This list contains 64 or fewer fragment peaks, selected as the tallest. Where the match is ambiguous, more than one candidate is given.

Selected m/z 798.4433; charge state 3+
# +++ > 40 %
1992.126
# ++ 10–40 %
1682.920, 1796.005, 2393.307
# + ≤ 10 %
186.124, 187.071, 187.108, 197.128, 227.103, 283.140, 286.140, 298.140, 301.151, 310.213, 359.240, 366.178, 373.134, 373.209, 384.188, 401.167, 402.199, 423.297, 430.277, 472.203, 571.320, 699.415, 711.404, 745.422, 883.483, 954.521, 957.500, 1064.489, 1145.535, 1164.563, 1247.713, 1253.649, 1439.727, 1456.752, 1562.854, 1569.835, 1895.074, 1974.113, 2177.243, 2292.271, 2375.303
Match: TN(+0.98)GKPVIIIGATNRPDSLDAALR (0.75)
Observed mass: 2392.308 Da
Fragment annotation: y19 at 1992.126, precursor at 2393.307, y17 at 1796.005, y16 at 1682.920, y15 at 1569.835, y4 at 430.277, y14 at 1456.752, y7 at 745.422, y18 at 1895.074, b4 at 402.199, int GK at 186.124, int PVI at 310.213, y21 at 2177.243, y9 at 957.500, int PV at 197.128, y19-18 at 1974.113, int N(+0.98)GK at 301.151, int PVII at 423.297, y14-17 at 1439.727, int DA at 187.071, b7 at 711.404, b4-18 at 384.188, y22 at 2292.271, y3 at 359.240

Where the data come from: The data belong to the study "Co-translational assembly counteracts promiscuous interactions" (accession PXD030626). Source organism: Saccharomyces cerevisiae. The proteins underwent trypsin digestion. Instrument for these spectra: Orbitrap Fusion Lumos. Fragment peaks have been charge-reduced to 1+ wherever their charge could be determined.